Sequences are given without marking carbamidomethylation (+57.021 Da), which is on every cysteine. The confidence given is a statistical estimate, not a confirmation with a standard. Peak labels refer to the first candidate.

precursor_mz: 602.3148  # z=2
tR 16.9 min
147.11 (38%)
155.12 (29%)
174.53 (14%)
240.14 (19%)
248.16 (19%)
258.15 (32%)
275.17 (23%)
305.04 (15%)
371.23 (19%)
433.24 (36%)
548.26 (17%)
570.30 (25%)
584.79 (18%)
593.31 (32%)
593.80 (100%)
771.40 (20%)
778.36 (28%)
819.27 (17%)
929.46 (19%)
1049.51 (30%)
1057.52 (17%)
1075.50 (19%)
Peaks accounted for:
- y1, 147.11
- y2, 275.17
- y4, 433.24
- y5, 548.26
- y7, 778.36
- y10, 1049.51
- b1, 155.12
- b9, 929.46
- b10, 1057.52
- y2-NH3, 258.15
- precursor-H2O^2+, 593.31
- precursor-NH3^2+, 593.80
Suggested sequence: [Delta:H(2)C(2)]-KGTLTEDGTQK
P(correct): 90%
Next best: none
Modified residues: an acetaldehyde adduct on the N-terminus
Calculated monoisotopic mass: 1202.6143 Da
Mass error: +0.6 ppm
Share of listed intensity explained: 68%
Bond coverage: 6 of 10
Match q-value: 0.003

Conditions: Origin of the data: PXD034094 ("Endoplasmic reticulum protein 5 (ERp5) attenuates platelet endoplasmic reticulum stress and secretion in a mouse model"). Taxon: Mus musculus. Experimental condition: genotype: wild type; material: platelet releasate; treatment: thrombin 0.5 U/ml; time: 5 min; sex: male. The digest was prepared with trypsin. Instrument: Q Exactive HF, HCD.